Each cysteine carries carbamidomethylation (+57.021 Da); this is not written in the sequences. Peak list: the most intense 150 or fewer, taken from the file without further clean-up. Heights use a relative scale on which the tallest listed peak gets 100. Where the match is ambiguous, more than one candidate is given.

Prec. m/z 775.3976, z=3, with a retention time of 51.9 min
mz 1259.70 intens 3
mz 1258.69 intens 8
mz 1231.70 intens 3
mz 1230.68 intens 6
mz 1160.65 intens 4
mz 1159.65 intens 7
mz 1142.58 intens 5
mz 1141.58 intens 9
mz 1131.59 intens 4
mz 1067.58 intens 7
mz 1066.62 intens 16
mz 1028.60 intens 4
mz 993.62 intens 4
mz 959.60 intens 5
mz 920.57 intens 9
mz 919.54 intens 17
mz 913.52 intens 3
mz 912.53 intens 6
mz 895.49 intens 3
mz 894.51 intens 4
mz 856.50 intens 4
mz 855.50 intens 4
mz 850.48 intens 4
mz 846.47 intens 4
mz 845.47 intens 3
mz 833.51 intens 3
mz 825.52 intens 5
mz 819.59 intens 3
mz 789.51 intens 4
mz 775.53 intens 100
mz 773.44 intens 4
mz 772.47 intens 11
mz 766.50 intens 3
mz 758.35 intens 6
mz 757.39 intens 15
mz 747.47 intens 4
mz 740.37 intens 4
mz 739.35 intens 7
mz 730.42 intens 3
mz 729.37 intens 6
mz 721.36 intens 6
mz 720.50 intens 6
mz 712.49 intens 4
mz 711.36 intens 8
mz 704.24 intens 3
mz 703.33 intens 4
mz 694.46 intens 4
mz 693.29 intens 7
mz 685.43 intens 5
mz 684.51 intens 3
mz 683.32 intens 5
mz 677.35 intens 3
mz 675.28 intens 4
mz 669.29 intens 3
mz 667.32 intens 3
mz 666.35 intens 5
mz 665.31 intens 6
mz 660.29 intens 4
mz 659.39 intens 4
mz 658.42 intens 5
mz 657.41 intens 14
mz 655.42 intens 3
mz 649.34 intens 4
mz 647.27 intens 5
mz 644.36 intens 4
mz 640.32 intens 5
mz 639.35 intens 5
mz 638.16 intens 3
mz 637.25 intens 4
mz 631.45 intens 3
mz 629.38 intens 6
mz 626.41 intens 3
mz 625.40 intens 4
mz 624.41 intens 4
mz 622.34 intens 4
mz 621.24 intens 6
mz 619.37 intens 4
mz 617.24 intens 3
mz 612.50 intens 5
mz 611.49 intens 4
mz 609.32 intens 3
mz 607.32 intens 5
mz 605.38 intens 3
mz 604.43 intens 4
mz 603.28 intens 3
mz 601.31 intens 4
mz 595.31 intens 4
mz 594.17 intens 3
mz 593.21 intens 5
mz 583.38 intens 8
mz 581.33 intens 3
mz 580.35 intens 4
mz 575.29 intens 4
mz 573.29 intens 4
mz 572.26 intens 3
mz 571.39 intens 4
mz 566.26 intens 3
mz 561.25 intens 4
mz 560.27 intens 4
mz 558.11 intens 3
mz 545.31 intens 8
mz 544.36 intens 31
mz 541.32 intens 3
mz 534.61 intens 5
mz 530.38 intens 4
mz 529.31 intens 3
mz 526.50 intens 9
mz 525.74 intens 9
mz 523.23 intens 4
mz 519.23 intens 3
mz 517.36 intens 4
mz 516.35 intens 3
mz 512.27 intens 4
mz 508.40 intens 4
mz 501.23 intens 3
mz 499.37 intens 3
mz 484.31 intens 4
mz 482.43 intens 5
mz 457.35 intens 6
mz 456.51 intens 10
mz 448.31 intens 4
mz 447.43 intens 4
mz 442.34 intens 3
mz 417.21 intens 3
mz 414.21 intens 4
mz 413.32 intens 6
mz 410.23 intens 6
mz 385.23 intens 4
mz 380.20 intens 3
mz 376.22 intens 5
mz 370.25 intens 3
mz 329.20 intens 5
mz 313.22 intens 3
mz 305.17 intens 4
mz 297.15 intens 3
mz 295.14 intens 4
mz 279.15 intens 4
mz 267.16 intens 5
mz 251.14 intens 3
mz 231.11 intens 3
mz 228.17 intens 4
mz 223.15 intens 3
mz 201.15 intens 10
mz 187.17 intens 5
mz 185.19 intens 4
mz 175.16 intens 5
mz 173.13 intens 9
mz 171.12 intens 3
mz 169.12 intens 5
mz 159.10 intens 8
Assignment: TVVRPASNSCSVFFDIPAAGTK
Assignment confidence: 0.99
Could also be: none
PTMs: only the fixed ones; Share of listed intensity explained: 25%; Bonds covered: 12 of 21; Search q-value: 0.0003; Protein match: Bifunctional dihydrofolate reductase-thymidylate synthase (Q27783); Organism: Trypanosoma brucei; Observed mass: 2323.171 Da; Order not shown by the fragments: T1-V2, V3-A6, S7-N8, C10-S11, P17-A18, G20-K22
Peak labels:
- 173.13: a2
- 201.15: b2
- 305.17: y3
- 376.22: y4
- 456.51: b4 or b9^2
- 544.36: y6
- 545.31: y6+i
- 580.35: b11^2
- 583.38: y11^2
- 624.41: b6
- 657.41: y7
- 658.42: y7+i
- 772.47: y8
- 773.44: y8+i
- 825.52: b8
- 894.51: b9-18
- 912.53: b9
- 913.52: b9+i
- 919.54: y9
- 920.57: y9+i
- 1066.62: y10
- 1067.58: y10+i
- 1159.65: b11
- 1160.65: b11+i
- 1258.69: b12
- 1259.70: b12+i

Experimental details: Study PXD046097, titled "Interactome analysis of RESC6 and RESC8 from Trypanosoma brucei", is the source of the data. The analysed material came from Trypanosoma brucei. The sample: strain: procyclic form 29-13; material: mitochondrial extract; extract: streptavidin pulldown of biotinylated proteins; genotype: RESC8-TurboID, RESC14 RNAi. Proteolysis: trypsin. How were the spectra acquired? On Orbitrap Fusion Lumos, using HCD. Fragment tolerance: 0.5 m/z.